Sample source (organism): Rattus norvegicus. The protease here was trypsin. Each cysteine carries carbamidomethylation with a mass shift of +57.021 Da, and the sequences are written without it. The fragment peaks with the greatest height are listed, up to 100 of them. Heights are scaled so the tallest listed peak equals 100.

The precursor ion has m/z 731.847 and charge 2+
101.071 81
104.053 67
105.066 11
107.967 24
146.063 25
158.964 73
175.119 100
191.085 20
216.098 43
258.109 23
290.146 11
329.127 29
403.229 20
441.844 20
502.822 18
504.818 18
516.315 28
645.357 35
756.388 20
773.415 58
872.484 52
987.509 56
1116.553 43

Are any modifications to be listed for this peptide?
Modifications to report: none.

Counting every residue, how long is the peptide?
It contains 12 residues.

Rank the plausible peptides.
MSQEDVQELLDR
Confidence in the match: 0.99

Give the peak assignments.
- immonium Q, 101.071
- immonium M, 104.053
- y1, 175.119
- a2, 191.085
- SQ internal, 216.098
- QE internal, 258.109
- y2, 290.146
- b3-H2O, 329.127
- y3, 403.229
- y4, 516.315
- y5, 645.357
- y6-NH3, 756.388
- y6, 773.415
- y7, 872.484
- y8, 987.509
- y9, 1116.553

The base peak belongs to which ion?
The m/z 175.119 peak is y1, meaning the last residue (R), charge 1+.